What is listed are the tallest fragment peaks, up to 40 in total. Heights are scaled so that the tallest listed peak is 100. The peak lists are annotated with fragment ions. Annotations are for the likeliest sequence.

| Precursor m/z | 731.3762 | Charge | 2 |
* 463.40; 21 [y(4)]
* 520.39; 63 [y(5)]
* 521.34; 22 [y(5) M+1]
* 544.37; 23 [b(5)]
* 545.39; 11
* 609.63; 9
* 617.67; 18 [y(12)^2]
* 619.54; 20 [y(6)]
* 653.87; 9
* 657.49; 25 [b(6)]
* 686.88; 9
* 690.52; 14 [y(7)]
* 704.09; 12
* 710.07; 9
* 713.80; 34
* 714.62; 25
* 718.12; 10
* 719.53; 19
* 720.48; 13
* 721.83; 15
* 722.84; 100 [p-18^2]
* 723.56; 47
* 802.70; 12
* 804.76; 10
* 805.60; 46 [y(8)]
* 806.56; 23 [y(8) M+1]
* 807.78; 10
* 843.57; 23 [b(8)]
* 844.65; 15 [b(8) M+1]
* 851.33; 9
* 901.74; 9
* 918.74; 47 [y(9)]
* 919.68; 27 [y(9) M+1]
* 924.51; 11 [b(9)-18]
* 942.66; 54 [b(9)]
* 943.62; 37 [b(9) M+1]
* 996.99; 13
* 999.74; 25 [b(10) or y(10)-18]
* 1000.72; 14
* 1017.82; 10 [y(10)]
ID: DITDVLDAVGNTTK (0.99)
PTMs: none | Monoisotopic mass: 1460.7359 Da | Matched intensity: 68% | Bond coverage: 8 of 13 | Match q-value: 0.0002

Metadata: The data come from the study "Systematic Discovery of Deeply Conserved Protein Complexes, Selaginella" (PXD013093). Biological source: Selaginella moellendorffii. The sample: run type: fraction series; material: green tissue; extract: native protein extract, size exclusion chromatography; fraction: SEC fraction 06. Digested with trypsin. Instrument | Orbitrap Fusion Lumos. Fragment tolerance: 0.5 m/z.